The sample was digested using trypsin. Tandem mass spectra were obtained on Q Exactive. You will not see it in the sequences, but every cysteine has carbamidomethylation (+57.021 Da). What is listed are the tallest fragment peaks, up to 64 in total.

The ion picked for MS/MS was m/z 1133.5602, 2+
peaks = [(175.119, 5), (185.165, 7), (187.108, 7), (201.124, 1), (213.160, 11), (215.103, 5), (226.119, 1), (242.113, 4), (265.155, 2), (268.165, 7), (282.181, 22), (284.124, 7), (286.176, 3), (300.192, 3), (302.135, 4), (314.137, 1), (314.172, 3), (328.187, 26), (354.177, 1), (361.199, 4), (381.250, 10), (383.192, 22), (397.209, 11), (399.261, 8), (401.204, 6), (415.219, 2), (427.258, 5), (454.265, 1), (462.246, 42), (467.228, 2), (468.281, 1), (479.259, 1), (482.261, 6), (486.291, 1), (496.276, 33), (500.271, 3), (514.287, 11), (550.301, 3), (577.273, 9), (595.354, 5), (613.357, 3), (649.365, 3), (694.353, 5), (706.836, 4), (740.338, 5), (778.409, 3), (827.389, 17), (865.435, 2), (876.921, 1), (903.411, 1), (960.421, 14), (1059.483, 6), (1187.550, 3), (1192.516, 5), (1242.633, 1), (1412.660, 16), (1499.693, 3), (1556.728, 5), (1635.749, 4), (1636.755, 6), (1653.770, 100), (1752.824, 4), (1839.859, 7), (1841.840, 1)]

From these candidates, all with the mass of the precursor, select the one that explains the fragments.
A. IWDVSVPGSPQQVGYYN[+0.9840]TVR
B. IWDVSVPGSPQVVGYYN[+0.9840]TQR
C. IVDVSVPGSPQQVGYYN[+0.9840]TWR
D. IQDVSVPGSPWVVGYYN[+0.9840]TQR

Best fit: C
The matched b and y ions number 5 for A, 5 for B, 22 for C and 1 for D.

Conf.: 99%
Fragment annotation: {"175.119": "y1+", "185.165": "a2+", "187.108": "internal-VS", "213.160": "b2+", "215.103": "internal-VD", "226.119": "internal-PQ", "242.113": "internal-PGS", "268.165": "internal-VSV-H2O", "284.124": "internal-DVS-H2O", "286.176": "internal-VSV", "300.192": "a3+", "302.135": "internal-DVS", "314.172": "internal-VDV", "328.187": "b3+", "354.177": "internal-PQQ", "361.199": "y2+", "399.261": "a4+", "401.204": "internal-VDVS", "427.258": "b4+", "462.246": "y3+", "467.228": "internal-PGSPQ", "486.291": "a5+", "496.276": "b5-H2O+", "514.287": "b5+", "577.273": "y4+", "613.357": "b6+", "706.836": "y11++", "740.338": "y5+", "827.389": "y14++", "876.921": "y15++", "960.421": "y7+", "1059.483": "y8+", "1187.550": "y9+", "1412.660": "y11+", "1499.693": "y12+", "1556.728": "y13+", "1635.749": "y14-H2O+", "1636.755": "y14-NH3+", "1653.770": "y14+", "1752.824": "y15+", "1839.859": "y16+"}